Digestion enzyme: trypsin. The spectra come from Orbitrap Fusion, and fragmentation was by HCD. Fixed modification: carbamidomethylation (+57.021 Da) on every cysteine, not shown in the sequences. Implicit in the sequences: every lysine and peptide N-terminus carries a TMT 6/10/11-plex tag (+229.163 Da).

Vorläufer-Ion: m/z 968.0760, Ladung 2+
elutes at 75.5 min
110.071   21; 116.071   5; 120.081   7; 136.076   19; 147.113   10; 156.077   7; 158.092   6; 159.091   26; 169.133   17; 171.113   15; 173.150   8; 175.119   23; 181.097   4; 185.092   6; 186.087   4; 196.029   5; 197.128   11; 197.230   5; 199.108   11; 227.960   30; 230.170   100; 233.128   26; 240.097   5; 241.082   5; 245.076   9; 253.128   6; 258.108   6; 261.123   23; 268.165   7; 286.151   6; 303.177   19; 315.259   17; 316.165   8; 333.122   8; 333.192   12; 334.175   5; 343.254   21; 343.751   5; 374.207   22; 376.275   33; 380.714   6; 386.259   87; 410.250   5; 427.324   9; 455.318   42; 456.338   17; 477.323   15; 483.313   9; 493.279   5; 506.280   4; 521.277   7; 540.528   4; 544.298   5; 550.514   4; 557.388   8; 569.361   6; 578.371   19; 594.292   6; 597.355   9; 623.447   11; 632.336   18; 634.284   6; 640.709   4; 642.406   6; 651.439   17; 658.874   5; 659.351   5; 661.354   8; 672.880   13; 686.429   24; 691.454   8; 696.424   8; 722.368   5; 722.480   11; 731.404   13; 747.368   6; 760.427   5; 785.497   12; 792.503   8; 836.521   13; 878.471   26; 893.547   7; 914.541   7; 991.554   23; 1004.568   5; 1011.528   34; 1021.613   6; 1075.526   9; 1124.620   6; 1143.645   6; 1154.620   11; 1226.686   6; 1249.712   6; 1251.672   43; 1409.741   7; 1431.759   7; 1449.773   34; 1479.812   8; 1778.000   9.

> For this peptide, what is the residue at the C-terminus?
Lysine (K)

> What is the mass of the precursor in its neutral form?
In daltons, 1934.137, from (m/z − 1.00728) × 2.

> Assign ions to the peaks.
y1+ +K = 376.275 | y2+ +T = 477.323 | y3+ +T = 578.371 | y4+ +I = 691.454 | y5+ +T = 792.503 | y6+ +T = 893.547 | y7+ +Q = 1021.613 | y9+ +VE = 1249.712 | y11+ +TE = 1479.812 | b1+ +I = 343.254 | b2+ +I = 456.338 | b3+ +T = 557.388 | b4+ +E = 686.429 | b5+ +V = 785.497 | b6+ +E = 914.541 | b8+ +QT = 1143.645 | y11-H2O++ = 731.404 | b9-H2O+ = 1226.686 | a1+ = 315.259 | whole tag = 230.170

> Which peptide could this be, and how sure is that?
IITEVEQTTITTK (99%)

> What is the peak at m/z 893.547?
Assignment for m/z 893.547: y6+, i.e. the last 6 residues (TTITTK), charge 1+.

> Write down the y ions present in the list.
y1, y2, y3, y4, y5, y6, y7, y9 and y11.